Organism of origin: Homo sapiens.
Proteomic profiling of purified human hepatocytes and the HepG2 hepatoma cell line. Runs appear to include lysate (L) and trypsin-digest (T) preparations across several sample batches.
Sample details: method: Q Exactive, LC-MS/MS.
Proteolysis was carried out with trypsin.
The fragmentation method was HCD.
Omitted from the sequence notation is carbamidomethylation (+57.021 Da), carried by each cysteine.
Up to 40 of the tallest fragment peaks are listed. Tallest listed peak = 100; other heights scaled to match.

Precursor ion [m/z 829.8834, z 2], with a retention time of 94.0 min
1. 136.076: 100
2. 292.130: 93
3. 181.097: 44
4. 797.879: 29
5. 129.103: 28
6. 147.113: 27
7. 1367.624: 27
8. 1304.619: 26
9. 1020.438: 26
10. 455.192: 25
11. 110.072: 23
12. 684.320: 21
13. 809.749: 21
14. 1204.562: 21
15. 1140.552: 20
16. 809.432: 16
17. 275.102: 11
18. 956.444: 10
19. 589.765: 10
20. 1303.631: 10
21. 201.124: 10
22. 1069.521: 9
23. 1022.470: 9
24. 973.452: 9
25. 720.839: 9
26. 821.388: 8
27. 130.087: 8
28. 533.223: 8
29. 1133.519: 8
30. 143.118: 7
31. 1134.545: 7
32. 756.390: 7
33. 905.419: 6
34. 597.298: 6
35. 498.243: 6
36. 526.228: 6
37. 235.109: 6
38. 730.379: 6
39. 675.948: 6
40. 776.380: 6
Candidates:
1. YQYAIDEYYRM[+15.9949]K - near certain, 99%
Elemental formula: C76H107N17O23S
Precursor error: +4.6 ppm
Bonds covered: 7 of 11
From protein: Protein FAM177A1 (FAM177A1, Q8N128)
Protein positions: 132-143
Taxon: Homo sapiens
Fragment matches: 129.103: y1-H2O | 130.087: y1-NH3 | 136.076: imm. Y | 147.113: y1 | 235.109: internal-YA | 275.102: b2-NH3 | 292.130: b2 | 455.192: b3 | 526.228: b4 | 684.320: y10²⁺ | 776.380: y5 | 797.879: precursor-CH4SO²⁺ | 905.419: y6 | 956.444: y7-CH4SO | 1020.438: y7 | 1133.519: y8 | 1204.562: y9 | 1303.631: y10-CH4SO | 1367.624: y10